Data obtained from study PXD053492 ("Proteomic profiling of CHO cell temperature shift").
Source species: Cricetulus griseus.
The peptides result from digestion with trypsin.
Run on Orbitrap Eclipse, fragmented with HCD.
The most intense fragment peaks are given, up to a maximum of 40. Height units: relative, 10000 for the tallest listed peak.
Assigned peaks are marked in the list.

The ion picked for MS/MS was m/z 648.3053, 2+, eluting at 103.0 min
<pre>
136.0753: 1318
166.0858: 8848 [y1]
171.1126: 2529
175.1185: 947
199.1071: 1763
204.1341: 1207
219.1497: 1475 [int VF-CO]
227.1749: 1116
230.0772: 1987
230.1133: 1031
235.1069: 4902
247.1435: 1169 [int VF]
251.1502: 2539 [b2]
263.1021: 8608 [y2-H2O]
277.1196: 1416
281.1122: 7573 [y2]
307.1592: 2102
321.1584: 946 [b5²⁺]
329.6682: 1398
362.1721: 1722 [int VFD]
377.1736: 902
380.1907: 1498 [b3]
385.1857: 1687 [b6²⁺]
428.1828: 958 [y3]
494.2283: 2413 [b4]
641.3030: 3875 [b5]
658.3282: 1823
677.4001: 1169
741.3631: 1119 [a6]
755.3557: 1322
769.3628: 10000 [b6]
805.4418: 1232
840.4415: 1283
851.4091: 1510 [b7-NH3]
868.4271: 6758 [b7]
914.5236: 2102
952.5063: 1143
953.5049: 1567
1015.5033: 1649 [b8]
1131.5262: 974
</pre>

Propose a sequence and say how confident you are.
IHENFQVFDF 99%

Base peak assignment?
The ion at m/z 769.3628 is b6, corresponding to the first 6 residues (IHENFQ), charge 1+.